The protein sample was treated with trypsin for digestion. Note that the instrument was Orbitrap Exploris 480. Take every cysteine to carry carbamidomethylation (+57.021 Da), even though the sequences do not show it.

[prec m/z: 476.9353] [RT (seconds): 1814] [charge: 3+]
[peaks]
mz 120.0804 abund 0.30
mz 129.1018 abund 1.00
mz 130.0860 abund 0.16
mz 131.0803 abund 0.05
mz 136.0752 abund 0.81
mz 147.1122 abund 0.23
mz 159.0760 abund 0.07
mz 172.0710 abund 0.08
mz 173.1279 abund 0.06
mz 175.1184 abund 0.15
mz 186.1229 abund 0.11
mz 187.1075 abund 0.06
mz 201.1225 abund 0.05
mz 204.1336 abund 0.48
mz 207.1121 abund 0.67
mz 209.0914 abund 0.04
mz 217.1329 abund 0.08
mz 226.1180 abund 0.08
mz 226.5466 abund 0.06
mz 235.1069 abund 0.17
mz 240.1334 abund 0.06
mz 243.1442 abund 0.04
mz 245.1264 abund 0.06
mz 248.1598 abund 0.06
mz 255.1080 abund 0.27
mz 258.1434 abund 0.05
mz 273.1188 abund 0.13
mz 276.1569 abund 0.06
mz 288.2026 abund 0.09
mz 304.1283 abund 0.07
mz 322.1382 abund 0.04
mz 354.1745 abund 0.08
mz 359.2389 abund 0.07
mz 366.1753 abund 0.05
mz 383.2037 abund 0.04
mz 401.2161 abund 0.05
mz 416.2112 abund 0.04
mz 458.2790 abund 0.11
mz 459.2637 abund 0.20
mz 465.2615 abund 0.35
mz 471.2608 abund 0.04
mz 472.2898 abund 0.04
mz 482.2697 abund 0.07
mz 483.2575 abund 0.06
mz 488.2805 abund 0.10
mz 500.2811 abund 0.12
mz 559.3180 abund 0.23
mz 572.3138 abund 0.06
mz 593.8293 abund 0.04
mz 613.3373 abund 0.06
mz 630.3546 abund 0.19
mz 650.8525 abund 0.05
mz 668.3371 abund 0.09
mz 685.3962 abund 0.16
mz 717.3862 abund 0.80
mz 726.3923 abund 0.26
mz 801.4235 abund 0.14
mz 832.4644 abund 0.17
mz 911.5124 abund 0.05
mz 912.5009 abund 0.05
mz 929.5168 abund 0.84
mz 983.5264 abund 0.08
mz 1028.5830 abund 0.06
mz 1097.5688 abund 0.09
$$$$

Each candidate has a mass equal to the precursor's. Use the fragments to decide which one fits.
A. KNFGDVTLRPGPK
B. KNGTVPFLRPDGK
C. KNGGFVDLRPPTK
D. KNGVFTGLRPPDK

Chosen: B (KNGTVPFLRPDGK).

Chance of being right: 0.99
Peak labels:
m/z 129.1018: y1-18
m/z 929.5168: y8
m/z 204.1336: y2
m/z 465.2615: y8^2+
m/z 120.0804: immonium F
m/z 255.1080: NGT-18 internal
m/z 726.3923: b7-18
m/z 147.1122: y1
m/z 832.4644: y7
m/z 685.3962: y6
m/z 130.0860: y1-17
m/z 273.1188: NGT internal
m/z 500.2811: b5
m/z 186.1229: y2-18
m/z 226.1180: b2-17
m/z 482.2697: b5-18
m/z 240.1334: GTV-18 internal
m/z 1028.5830: y9
m/z 572.3138: y5
m/z 613.3373: b11^2+
m/z 187.1075: y2-17
m/z 483.2575: b5-17
m/z 401.2161: b4
m/z 650.8525: y12^2+
m/z 258.1434: GTV internal
m/z 911.5124: y8-18
m/z 593.8293: y11^2+
m/z 416.2112: y4
m/z 471.2608: p-17^3+
m/z 383.2037: b4-18
m/z 472.2898: a5
m/z 243.1442: b2